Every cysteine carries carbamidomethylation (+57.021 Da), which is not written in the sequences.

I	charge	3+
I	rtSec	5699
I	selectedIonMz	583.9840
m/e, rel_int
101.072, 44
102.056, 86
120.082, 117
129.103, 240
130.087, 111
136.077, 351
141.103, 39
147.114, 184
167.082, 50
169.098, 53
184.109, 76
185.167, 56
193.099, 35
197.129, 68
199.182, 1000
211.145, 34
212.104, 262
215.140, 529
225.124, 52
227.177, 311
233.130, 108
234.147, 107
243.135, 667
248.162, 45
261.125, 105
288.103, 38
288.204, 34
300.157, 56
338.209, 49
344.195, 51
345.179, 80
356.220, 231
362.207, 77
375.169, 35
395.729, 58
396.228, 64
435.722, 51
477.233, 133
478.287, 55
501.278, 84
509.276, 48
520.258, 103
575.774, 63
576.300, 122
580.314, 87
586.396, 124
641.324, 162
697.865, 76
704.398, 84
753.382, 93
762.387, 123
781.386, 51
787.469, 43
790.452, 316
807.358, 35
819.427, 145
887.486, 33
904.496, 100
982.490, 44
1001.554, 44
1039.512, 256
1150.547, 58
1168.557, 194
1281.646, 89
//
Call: IIELLEGYDKVDQSK
Posterior probability: 99%
Alternative assignments: n/a
PTMs: none; Mass error: +6.0 ppm; Explained intensity: 72%; Backbone bonds with an ion: 13 of 14; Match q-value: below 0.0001; Protein match: Acyl carrier protein (ACP1, A0A1D8PDT0); Taxon: Candida albicans; Observed mass: 1748.930 Da; Stretches of unproven order: none
Assigned peaks:
- immonium Q, 101.072
- immonium E, 102.056
- y1-H2O+, 129.103
- y1-NH3+, 130.087
- immonium Y, 136.077
- y1+, 147.114
- a2+, 199.182
- int IE-CO, 215.140
- int IE-H2O, 225.124
- b2+, 227.177
- y2+, 234.147
- int IE, 243.135
- int LEG, 300.157
- b3-H2O+, 338.209
- y3-H2O+, 344.195
- y3-NH3+, 345.179
- b3+, 356.220
- y3+, 362.207
- y4+, 477.233
- y9++, 520.258
- y10-H2O++, 575.774
- y5+, 576.300
- y11++, 641.324
- y12++, 697.865
- y6+, 704.398
- y13-H2O++, 753.382
- y13++, 762.387
- y7+, 819.427
- y8+, 982.490
- y9+, 1039.512
- y10-H2O+, 1150.547
- y10+, 1168.557
- y11+, 1281.646
Probable second peptide in the scan: YPNPLANFTK/2 at m/z 582.81, with y2+ 248.162, b2+ 261.125, b3+ 375.169, y4+ 509.276, y5+ 580.314, y7+ 790.452, y8+ 904.496, y9+ 1001.554

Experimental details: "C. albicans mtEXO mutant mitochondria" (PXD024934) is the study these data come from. In terms of species, the sample is from Candida albicans. The sample: material: isolated mitochondria; extract: FASP trypsin digest. The proteins were cleaved with trypsin. The fragmentation method was HCD, and the measurements were made on LTQ Orbitrap Elite.